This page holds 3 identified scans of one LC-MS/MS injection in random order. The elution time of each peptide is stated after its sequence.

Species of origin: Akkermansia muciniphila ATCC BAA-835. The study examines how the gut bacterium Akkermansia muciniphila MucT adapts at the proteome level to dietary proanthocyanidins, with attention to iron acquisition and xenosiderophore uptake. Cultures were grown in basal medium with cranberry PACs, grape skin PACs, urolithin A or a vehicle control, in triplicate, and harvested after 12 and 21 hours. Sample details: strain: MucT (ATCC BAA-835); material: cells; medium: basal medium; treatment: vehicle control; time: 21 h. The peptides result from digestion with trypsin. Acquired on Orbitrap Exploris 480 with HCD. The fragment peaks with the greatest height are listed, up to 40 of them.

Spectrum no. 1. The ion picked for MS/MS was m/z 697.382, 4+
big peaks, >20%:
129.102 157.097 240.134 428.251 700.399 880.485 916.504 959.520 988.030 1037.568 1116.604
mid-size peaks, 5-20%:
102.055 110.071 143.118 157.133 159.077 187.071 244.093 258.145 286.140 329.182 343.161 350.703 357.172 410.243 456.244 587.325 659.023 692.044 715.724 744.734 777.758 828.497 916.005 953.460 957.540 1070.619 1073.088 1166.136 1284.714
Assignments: [(102.055, "immonium E"), (129.102, "a2+"), (157.097, "b2+"), (159.077, "int(SA)"), (187.071, "int(GE)"), (244.093, "int(GEG)"), (258.145, "a3+"), (286.140, "b3+"), (343.161, "b4+"), (350.703, "y6++"), (428.251, "a5+"), (456.244, "b5+"), (587.325, "y15+++"), (659.023, "y18+++"), (692.044, "y19+++"), (700.399, "y6+"), (715.724, "y20+++"), (744.734, "y21+++"), (777.758, "y22+++"), (828.497, "y7+"), (880.485, "y15++"), (916.005, "y16++"), (916.504, "y16++ 13C"), (957.540, "y8+"), (959.520, "y17++"), (988.030, "y18++"), (1037.568, "y19++"), (1070.619, "y9+"), (1073.088, "y20++"), (1116.604, "y21++"), (1166.136, "y22++"), (1284.714, "y11+")]
Assignment: VGEGIVSAVGSAPSYKDVLEKPEVISR (high)
Recorded at 30.8 min

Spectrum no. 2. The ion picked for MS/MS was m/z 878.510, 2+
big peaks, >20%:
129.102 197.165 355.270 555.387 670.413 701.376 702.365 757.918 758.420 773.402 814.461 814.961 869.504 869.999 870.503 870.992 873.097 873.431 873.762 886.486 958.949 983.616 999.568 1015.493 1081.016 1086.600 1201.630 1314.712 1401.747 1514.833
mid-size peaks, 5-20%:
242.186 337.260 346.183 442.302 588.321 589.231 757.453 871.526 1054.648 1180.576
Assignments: [(242.186, "b2+"), (337.260, "b3-H2O+"), (346.183, "y3+"), (355.270, "b3+"), (442.302, "b4+"), (555.387, "b5+"), (588.321, "y5+"), (670.413, "b6+"), (701.376, "y13++"), (702.365, "y6+"), (757.453, "b7+"), (757.918, "y14++"), (758.420, "y14++ 13C"), (773.402, "y7+"), (814.461, "y15++"), (814.961, "y15++ 13C"), (869.504, "precursor-H2O++"), (869.999, "precursor-NH3++"), (870.503, "precursor-NH3++ 13C"), (886.486, "y8+"), (983.616, "b9+"), (999.568, "y9+"), (1054.648, "b10+"), (1086.600, "y10+"), (1201.630, "y11+"), (1314.712, "y12+"), (1401.747, "y13+"), (1514.833, "y14+")]
Assignment: KLISLDSLLANNKNGR (high)
Recorded at 29.7 min

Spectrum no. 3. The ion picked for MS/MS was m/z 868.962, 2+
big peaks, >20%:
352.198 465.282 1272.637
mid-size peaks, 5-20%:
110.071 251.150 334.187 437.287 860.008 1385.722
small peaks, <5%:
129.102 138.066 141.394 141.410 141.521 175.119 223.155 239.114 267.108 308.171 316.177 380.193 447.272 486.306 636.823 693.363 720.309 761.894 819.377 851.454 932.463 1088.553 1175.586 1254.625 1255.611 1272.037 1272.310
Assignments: [(110.071, "immonium H"), (175.119, "y1+"), (223.155, "int(HI-CO)"), (239.114, "int(TH)"), (251.150, "int(HI)"), (334.187, "b3-H2O+"), (352.198, "b3+"), (437.287, "a4+"), (447.272, "b4-H2O+"), (465.282, "b4+"), (636.823, "y12++"), (693.363, "y13++"), (720.309, "y6+"), (761.894, "y14++"), (819.377, "y7+"), (932.463, "y8+"), (1088.553, "y10+"), (1175.586, "y11+"), (1254.625, "y12-H2O+"), (1255.611, "y12-NH3+"), (1272.637, "y12+"), (1385.722, "y13+")]
Assignment: ITHIPSGVIVACQNER (high)
Recorded at 25.6 min